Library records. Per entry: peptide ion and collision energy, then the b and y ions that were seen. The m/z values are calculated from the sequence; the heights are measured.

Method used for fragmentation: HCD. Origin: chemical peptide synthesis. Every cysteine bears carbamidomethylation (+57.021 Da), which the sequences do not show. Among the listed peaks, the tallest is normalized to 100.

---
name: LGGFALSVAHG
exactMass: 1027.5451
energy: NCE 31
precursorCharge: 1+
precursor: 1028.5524
msms:
  213.098: 100  # y2
  284.135: 73  # y3
  375.203: 17  # b4
  383.204: 39  # y4
  446.240: 76  # b5
  470.236: 73  # y5
  559.324: 26  # b6
  583.320: 29  # y6
  646.356: 18  # b7
  654.357: 16  # y7
  745.424: 16  # b8
  816.461: 10  # b9
  858.447: 12  # y9
  953.520: 40  # b10

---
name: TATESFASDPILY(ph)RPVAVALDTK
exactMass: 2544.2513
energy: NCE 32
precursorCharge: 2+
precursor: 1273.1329
msms:
  147.113: 7  # y1
  173.092: 14  # b2
  248.160: 94  # y2
  274.140: 14  # b3
  363.187: 37  # y3
  403.182: 13  # b4
  476.271: 32  # y4
  490.214: 25  # b5
  547.309: 63  # y5
  637.283: 14  # b6
  646.377: 24  # y6
  708.320: 24  # b7
  717.414: 46  # y7
  795.352: 6  # b8
  818.447: 100  # y14 2+
  875.961: 7  # y15 2+
  910.379: 48  # b9
  913.535: 27  # y9
  919.477: 33  # y16 2+
  954.995: 21  # y17 2+
  1028.529: 21  # y18 2+
  1069.636: 19  # y10
  1072.045: 41  # y19 2+
  1120.516: 7  # b11
  1136.567: 7  # y20 2+
  1187.091: 23  # y21 2+
  1312.666: 24  # y11
  1425.750: 22  # y12
  1635.887: 91  # y14
  1750.914: 12  # y15

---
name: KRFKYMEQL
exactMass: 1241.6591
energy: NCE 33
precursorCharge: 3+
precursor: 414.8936
msms:
  132.102: 100  # y1
  280.687: 4  # b4 2+
  285.203: 11  # b2
  362.219: 20  # b5 2+
  427.739: 61  # b6 2+
  432.272: 24  # b3
  492.260: 70  # b7 2+
  556.289: 19  # b8 2+
  560.367: 33  # b4
  723.430: 31  # b5
  854.471: 18  # b6
  983.513: 9  # b7

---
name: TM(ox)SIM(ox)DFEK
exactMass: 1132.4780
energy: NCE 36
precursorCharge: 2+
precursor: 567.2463
msms:
  147.113: 52  # y1
  249.090: 60  # b2
  276.155: 29  # y2
  336.122: 14  # b3
  399.689: 2  # y6 2+
  423.224: 68  # y3
  538.251: 51  # y4
  685.286: 62  # y5
  798.370: 29  # y6
  885.402: 100  # y7
  1032.438: 3  # y8